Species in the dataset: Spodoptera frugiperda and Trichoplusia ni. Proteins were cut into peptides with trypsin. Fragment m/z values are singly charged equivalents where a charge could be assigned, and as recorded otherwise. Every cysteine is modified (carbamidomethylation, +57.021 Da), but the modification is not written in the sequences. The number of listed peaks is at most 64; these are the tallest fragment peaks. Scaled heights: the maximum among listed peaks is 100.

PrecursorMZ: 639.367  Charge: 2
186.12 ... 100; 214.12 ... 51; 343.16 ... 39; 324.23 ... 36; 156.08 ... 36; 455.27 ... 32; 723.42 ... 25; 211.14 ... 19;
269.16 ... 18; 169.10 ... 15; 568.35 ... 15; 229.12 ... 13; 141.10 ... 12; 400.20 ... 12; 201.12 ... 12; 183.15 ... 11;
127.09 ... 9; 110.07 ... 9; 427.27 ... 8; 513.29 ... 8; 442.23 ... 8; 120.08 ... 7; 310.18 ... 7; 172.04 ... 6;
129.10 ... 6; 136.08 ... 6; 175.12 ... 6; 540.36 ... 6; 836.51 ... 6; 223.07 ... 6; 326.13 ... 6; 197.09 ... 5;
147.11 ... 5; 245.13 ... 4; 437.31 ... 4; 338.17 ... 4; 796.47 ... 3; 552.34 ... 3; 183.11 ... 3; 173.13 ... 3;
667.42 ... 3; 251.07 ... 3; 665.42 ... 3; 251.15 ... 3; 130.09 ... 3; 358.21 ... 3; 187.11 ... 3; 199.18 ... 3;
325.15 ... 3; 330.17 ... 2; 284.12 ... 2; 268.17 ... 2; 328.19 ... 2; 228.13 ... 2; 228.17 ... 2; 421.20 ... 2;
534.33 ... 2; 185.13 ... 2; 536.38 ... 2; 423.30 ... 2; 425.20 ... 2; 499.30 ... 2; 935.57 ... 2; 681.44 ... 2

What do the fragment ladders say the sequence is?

The neutral mass calculated from the precursor m/z 639.367 and charge 2+ is 1276.719 Da.

Stepping through the y ions from the C-terminus, beginning from water plus a proton (19.018):
y1 156.08: +137.06 = H
y2 269.16: +113.08 = L/I
y3 400.20: +131.04 = M
y4 513.29: +113.09 = L/I
y6 723.42: +210.13 = tentatively L/I + P, order unknown
y7 836.51: +113.09 = L/I
y8 935.57: +99.06 = V
From the final y ion to the full peptide (MH+): 342.16 = an unassigned stretch

Reading from the N-terminal end, the b series starts at a proton (1.007):
b2 214.12: +213.11 = tentatively G + R, or N + V, order unknown
b3 343.16: +129.04 = E
b4 442.23: +99.07 = V

Together the steps give <gap 213.11>EVL<gap 210.13>LMLH, with each open stretch written as its mass. L stands for leucine or isoleucine, which have the same mass.

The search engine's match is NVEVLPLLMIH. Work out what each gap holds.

213.11 Da is NV, whose residues add up to 213.111.
210.13 Da is PL, whose residues add up to 210.137.
The whole peptide comes to 1276.721 Da, against 1276.719 measured.

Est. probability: 99%
What each peak is:
immonium H 110.07
y1 156.08
internal-LP-28 183.15
a2 186.12
b2-17 197.09
internal-VE-28 201.12
internal-LP 211.14
b2 214.12
internal-VE 229.12
internal-LM 245.13
y2-18 251.15
y2 269.16
internal-VEV-18 310.18
internal-LPL 324.23
b3-18 325.15
b3-17 326.13
internal-VEV 328.19
b3 343.16
internal-LLM 358.21
y3 400.20
internal-VLPL 423.30
b4-17 425.20
internal-LPLL 437.31
b4 442.23
internal-PLLM 455.27
y4 513.29
internal-PLLMI 568.35
y6 723.42
y7 836.51
y8 935.57